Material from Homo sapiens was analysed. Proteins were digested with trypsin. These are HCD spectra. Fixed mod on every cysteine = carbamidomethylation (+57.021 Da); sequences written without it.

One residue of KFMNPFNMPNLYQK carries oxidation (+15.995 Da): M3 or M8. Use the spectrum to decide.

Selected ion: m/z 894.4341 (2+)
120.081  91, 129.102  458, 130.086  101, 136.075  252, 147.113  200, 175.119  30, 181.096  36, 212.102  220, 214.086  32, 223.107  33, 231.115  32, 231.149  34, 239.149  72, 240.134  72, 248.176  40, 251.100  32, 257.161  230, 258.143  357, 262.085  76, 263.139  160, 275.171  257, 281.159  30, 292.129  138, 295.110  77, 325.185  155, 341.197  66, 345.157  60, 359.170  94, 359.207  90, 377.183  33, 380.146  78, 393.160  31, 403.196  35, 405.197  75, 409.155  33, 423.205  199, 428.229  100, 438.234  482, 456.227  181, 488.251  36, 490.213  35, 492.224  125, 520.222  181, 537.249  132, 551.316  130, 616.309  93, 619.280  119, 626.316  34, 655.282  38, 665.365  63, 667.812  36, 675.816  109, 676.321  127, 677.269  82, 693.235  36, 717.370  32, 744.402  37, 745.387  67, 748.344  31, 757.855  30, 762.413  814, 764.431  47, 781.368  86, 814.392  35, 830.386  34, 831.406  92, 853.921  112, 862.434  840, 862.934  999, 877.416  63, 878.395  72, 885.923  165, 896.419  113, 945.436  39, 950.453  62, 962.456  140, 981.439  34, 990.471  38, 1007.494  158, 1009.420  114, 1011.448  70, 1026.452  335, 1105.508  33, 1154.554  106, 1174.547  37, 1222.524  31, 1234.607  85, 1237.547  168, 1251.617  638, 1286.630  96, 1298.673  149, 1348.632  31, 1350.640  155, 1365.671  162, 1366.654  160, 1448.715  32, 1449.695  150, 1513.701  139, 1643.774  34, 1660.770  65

The modification is assigned to M3: KFM(ox)NPFNMPNLYQK. The assignment to M3 agrees with b3 at 423.205, y10 at 1251.617 and y11 at 1365.671, while the assignment to M8 does not.

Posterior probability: 0.99
Peak labels: 120.081 is F immonium, 129.102 is y1-H2O, 130.086 is y1-NH3, 136.075 is Y immonium, 147.113 is y1, 212.102 is internal NP, 248.176 is a2, 257.161 is y2-H2O, 258.143 is y2-NH3, 262.085 is internal M(ox)N, 275.171 is y2, 292.129 is internal YQ, 295.110 is internal FM(ox), 325.185 is internal PNL, 359.170 is internal NPF, 359.207 is b3-CH4SO, 393.160 is internal FNM, 405.197 is b3-H2O, 409.155 is internal FM(ox)N, 423.205 is b3, 438.234 is y3, 456.227 is internal MPNL, 488.251 is internal PNLY, 490.213 is internal PFNM, 520.222 is b4-NH3, 537.249 is b4, 551.316 is y4, 616.309 is internal PNLYQ, 619.280 is b10^2, 626.316 is y10^2, 665.365 is y5, 675.816 is b11^2, 676.321 is b11^2 M+1, 717.370 is b6-CH4SO, 745.387 is y6-NH3, 748.344 is b12-H2O^2, 762.413 is y6, 781.368 is b6, 830.386 is y13^2, 862.434 is prec-CH4SO^2, 862.934 is prec-CH4SO^2 M+1, 885.923 is prec-NH3^2, 962.456 is b8-CH4SO, 990.471 is y8-NH3, 1007.494 is y8, 1009.420 is b8-NH3, 1026.452 is b8, 1154.554 is y9, 1237.547 is b10, 1251.617 is y10, 1286.630 is b11-CH4SO, 1348.632 is y11-NH3, 1350.640 is b11, 1365.671 is y11, 1449.695 is b12-CH4SO, 1513.701 is b12